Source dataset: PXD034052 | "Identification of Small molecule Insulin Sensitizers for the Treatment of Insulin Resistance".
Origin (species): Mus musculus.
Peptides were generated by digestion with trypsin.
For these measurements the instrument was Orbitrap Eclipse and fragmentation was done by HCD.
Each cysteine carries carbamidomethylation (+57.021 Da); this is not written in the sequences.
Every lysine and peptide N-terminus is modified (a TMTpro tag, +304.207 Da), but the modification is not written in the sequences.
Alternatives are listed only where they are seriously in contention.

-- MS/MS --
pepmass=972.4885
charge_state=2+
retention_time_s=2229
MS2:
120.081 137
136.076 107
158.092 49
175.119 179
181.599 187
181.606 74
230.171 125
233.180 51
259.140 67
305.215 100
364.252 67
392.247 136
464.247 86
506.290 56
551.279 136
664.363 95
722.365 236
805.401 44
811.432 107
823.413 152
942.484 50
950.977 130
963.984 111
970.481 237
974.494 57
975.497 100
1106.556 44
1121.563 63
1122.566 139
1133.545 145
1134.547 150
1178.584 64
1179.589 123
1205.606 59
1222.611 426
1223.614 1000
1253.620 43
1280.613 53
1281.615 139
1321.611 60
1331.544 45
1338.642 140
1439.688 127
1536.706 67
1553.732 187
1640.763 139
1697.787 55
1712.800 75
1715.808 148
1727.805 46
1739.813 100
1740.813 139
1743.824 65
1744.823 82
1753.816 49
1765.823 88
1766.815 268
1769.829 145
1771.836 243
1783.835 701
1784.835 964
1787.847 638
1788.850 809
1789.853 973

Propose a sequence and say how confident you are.
SNTDTFYFISSTTR (confident)

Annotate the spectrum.
* 120.08 = immonium F
* 136.08 = immonium Y
* 158.09 = y1-NH3
* 175.12 = y1
* 259.14 = y2-NH3
* 305.22 = intact tag
* 364.25 = a1
* 392.25 = b1
* 464.25 = y4
* 506.29 = b2
* 551.28 = y5
* 664.36 = y6
* 722.37 = b4
* 805.40 = b5-H2O
* 811.43 = y7
* 823.41 = b5
* 942.48 = a6
* 970.48 = b6
* 974.49 = y8
* 1121.56 = y9
* 1133.55 = b7
* 1134.55 = b7 13C
* 1222.61 = y10
* 1280.61 = b8

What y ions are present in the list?
y1, y4, y5, y6, y7, y8, y9 and y10.

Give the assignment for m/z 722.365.
m/z 722.365 corresponds to b4, i.e. the first 4 residues (SNTD), charge 1+.